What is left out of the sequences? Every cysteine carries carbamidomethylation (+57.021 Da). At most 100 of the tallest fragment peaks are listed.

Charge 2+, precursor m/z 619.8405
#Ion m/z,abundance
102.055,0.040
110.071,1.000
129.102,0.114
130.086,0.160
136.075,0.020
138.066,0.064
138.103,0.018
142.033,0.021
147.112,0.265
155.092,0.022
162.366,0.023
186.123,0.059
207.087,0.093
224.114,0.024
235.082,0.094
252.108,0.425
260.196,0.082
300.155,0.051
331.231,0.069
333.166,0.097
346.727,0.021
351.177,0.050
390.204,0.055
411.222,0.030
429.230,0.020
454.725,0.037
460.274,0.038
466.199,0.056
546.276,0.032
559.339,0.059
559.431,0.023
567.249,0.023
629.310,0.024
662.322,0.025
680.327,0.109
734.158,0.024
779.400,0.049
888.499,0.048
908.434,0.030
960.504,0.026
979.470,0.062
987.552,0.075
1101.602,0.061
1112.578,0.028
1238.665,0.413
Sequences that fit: {"HNVN(deam)TIVEALK": 0.99}
Calculated mass: 1237.6667 Da; Mass error: -0.2 ppm; Explained intensity: 87%; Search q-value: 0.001; Stretches of unproven order: none
Peak annotations: Imm-H (110.07); b2 (252.11); precursor (1238.67); y1 (147.11); y1-NH3 (130.09); y1-H2O (129.10); b6 (680.33); b3-H2O (333.17); b2-NH3 (235.08); y2 (260.20); y9 (987.55); y3 (331.23); b9 (979.47); y10 (1101.60); y5 (559.34); b4 (466.20); b7++ (390.20); VEA internal (300.16); b3 (351.18); b7 (779.40); y8 (888.50); Imm-E (102.06); y4 (460.27); b8++ (454.73); b8 (908.43); b6-H2O (662.32); a2 (224.11); b5 (567.25); VN(deam)TI internal (429.23)

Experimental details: Proteolysis was carried out with trypsin. Acquisition was done on Q Exactive. Fragment m/z values are singly charged equivalents where a charge could be assigned, and as recorded otherwise.